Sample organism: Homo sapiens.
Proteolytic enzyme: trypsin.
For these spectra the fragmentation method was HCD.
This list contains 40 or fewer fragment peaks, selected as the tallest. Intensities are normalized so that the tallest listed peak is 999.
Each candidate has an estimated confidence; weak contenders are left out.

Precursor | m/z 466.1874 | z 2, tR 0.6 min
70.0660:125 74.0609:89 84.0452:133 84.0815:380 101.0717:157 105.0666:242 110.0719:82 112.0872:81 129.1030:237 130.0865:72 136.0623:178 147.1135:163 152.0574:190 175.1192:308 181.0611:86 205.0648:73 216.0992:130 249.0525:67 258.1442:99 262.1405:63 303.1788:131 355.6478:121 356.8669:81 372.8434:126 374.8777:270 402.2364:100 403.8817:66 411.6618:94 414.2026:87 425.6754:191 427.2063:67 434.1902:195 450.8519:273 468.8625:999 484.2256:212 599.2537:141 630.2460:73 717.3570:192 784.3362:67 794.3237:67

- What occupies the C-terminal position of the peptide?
  R, arginine.

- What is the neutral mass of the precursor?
  930.360 Da [(m/z − 1.00728) × 2].

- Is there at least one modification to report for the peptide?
  The answer is yes: oxidation on M1.

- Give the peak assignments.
  84.05 → Imm-Q-NH3
101.07 → Imm-Q
110.07 → Imm-H
112.09 → Imm-R-NH3
175.12 → y1
205.06 → b2
355.65 → y6-NH3²⁺
427.21 → y3
434.19 → precursor-CH4SO²⁺
484.23 → y4
599.25 → y5
784.34 → y7

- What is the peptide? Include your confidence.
  M(+15.99)GQDGHDR
Probability: 0.99